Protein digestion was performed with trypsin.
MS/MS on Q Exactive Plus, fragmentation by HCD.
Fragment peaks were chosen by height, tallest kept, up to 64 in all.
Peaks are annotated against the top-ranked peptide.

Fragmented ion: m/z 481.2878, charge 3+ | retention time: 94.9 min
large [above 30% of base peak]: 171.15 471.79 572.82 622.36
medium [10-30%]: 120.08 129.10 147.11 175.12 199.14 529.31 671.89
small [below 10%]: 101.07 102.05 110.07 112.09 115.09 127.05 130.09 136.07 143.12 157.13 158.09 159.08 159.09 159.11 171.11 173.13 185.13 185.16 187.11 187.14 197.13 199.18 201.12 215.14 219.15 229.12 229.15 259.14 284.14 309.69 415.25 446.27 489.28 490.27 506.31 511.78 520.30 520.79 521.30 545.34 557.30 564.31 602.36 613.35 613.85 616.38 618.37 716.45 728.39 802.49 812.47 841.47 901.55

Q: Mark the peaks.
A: [(112.09, "imm(R-NH3)"), (143.12, "int(LG-CO)"), (158.09, "y1-NH3"), (159.11, "int(VS-CO)"), (171.11, "int(LG)"), (171.15, "a2"), (175.12, "y1"), (187.11, "int(VS)"), (187.14, "int(LT-CO)"), (197.13, "int(LT-H2O)"), (199.14, "b2"), (201.12, "int(N[Deamidated]L-CO)"), (215.14, "int(LT)"), (229.12, "int(N[Deamidated]L)"), (259.14, "y2-NH3"), (415.25, "y8++"), (446.27, "y4"), (471.79, "y9++"), (490.27, "b10-NH3++"), (520.30, "y10-H2O++"), (520.79, "y10-NH3++"), (529.31, "y10++"), (545.34, "y5"), (564.31, "y11-NH3++"), (572.82, "y11++"), (613.35, "b6"), (613.85, "y12-NH3++"), (616.38, "y6"), (622.36, "y12++"), (671.89, "y13++"), (812.47, "y8-NH3")]

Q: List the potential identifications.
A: VVVSN[Deamidated]LGRAVGLTR (99%)